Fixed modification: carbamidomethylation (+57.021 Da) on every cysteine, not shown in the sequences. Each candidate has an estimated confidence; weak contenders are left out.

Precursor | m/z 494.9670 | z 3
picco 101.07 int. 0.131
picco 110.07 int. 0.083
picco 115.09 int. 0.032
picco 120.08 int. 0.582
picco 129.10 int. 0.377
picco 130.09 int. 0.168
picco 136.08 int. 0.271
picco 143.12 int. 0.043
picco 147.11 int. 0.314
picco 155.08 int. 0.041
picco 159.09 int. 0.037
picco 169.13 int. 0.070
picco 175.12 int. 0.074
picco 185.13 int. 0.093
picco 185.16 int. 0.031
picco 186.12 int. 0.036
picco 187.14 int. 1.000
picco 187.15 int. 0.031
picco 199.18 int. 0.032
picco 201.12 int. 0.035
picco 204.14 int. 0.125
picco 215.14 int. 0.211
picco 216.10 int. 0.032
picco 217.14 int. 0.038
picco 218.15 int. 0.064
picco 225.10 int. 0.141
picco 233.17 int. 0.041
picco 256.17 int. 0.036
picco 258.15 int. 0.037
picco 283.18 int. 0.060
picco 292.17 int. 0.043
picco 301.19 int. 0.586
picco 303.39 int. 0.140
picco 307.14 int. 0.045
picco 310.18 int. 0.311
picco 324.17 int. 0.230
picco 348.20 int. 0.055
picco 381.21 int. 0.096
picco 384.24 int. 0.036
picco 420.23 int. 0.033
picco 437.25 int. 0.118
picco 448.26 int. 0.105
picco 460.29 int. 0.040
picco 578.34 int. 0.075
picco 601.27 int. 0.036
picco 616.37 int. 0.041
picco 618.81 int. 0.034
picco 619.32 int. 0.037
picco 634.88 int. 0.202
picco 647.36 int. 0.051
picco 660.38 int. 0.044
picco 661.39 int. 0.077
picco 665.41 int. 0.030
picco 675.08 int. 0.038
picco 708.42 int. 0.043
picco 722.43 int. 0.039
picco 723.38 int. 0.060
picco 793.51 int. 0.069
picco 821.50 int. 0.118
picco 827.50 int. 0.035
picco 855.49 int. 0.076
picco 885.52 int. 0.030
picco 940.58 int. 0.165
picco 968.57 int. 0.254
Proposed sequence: TLINRPALGVFPGK [secure]
Modifications: none; Calculated mass: 1481.8718 Da; Precursor error: +4.9 ppm; Order taken from the database: T1-L2, N4-R5, P6-V10
Annotation: 120.08 is immonium F; 129.10 is y1-H2O; 130.09 is y1-NH3; 147.11 is y1; 155.08 is internal-PG; 185.13 is internal-AL; 186.12 is y2-H2O; 187.14 is a2; 204.14 is y2; 215.14 is b2; 283.18 is y3-H2O; 301.19 is y3; 384.24 is internal-INR; 448.26 is y4; 578.34 is y11^2; 634.88 is y12^2; 660.38 is b13-NH3^2; 885.52 is y9

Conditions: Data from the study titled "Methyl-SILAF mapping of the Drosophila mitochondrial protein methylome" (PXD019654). Organism(s): Drosophila melanogaster. The peptides come from proteins digested with trypsin. Fragmentation technique: HCD.